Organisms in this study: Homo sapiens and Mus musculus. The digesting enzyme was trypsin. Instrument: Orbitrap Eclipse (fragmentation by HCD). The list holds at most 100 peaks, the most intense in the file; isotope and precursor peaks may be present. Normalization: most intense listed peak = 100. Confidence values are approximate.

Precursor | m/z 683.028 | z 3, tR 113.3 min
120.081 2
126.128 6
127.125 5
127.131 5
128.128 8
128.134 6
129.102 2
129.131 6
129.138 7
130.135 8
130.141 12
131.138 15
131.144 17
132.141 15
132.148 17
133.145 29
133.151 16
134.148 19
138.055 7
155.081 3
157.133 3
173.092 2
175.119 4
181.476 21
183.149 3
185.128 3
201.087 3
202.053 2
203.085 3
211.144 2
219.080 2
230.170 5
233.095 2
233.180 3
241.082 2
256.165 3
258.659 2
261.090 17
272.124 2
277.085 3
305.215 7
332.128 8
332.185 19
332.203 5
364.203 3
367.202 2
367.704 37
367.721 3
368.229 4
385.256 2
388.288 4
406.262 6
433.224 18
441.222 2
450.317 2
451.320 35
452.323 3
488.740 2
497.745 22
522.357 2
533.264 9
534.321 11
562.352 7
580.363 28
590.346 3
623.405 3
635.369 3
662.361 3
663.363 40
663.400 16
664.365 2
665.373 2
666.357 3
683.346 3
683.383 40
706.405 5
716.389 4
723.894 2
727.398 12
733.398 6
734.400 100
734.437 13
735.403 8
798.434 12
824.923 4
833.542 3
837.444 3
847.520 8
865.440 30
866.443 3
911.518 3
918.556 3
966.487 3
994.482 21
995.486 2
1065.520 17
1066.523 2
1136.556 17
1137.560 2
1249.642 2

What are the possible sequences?
[+304.2071]-TQEAMEAALAM[+15.9949]EK[+304.2071]
Certainty: 99%
Runners-up: none

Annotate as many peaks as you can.
126.128 -> tag reporter | 127.125 -> tag reporter | 127.131 -> tag reporter | 128.128 -> tag reporter | 128.134 -> tag reporter | 129.131 -> tag reporter | 129.138 -> tag reporter | 130.135 -> tag reporter | 130.141 -> tag reporter | 131.138 -> tag reporter | 131.144 -> tag reporter | 132.141 -> tag reporter | 132.148 -> tag reporter | 133.145 -> tag reporter | 133.151 -> tag reporter | 134.148 -> tag reporter | 157.133 -> int AL-CO | 173.092 -> int EA-CO | 185.128 -> int AL | 201.087 -> int EA | 203.085 -> int AM | 219.080 -> int AM[+15.9949] | 233.095 -> int ME-CO | 256.165 -> int AAL | 261.090 -> int ME | 272.124 -> int EAA | 277.085 -> int M[+15.9949]E | 305.215 -> whole tag | 332.128 -> int EAM | 332.203 -> y3-CH4SO++ | 364.203 -> y3++ | 406.262 -> b1 | 451.320 -> y1 | 452.323 -> y1 isotope | 534.321 -> b2 | 562.352 -> y2-H2O | 580.363 -> y2 | 635.369 -> a3 | 663.363 -> b3 | 663.400 -> y3-CH4SO | 664.365 -> b3 isotope | 665.373 -> b3 2nd isotope | 706.405 -> a4 | 716.389 -> b4-H2O | 727.398 -> y3 | 734.400 -> b4 | 734.437 -> y4-CH4SO | 735.403 -> b4 isotope | 798.434 -> y4 | 837.444 -> a5 | 847.520 -> y5-CH4SO | 865.440 -> b5 | 866.443 -> b5 isotope | 911.518 -> y5 | 918.556 -> y6-CH4SO | 966.487 -> a6 | 994.482 -> b6 | 995.486 -> b6 isotope | 1065.520 -> b7 | 1066.523 -> b7 isotope | 1136.556 -> b8 | 1137.560 -> b8 isotope | 1249.642 -> b9

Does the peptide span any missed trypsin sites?
No missed sites.

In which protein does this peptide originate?
Ferritin light chain 1 (Ftl1, P29391, Mus musculus), residues 93 to 105 (not unique: other genes encoding it, 5).